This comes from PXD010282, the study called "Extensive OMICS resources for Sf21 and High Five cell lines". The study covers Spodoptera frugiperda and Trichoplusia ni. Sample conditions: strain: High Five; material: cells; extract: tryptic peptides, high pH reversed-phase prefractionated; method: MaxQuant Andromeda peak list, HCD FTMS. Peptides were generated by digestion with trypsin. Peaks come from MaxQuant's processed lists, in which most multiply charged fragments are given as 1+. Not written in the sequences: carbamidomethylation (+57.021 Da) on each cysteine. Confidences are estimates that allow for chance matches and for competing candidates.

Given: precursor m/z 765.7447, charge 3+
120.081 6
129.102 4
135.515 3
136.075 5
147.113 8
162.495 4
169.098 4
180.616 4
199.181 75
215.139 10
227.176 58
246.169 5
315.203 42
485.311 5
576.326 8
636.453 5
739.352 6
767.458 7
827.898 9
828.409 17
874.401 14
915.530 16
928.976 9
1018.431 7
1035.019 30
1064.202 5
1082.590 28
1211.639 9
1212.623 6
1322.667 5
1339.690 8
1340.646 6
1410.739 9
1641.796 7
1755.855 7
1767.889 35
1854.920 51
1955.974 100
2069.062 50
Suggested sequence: LLLTSLDEAQESLDRQPAPAK 0.99
Mods: none
Theoretical neutral mass: 2294.2118 Da
Mass error: +0.2 ppm
Explained intensity: 79%
Protein: LOW QUALITY PROTEIN: nuclear pore complex protein Nup205 (LOC113493667, A0A7E5VGK5)
Precursor neutral mass: 2294.212 Da
Stretches of unproven order: D7-E8, S12-D14, R15-A18, P19-A20
Peak identities: {"y1-18": 129.102, "y1": 147.113, "int. PA": 169.098, "a2": 199.181, "int. LT": 215.139, "b2": 227.176, "y3": 315.203, "y7": 767.458, "y15^2": 827.898, "y19^2": 1035.019, "y10": 1082.590, "y11": 1211.639, "y12-17": 1322.667, "y12": 1339.690, "y13": 1410.739, "y16": 1767.889, "y17": 1854.920, "y18": 1955.974, "y19": 2069.062}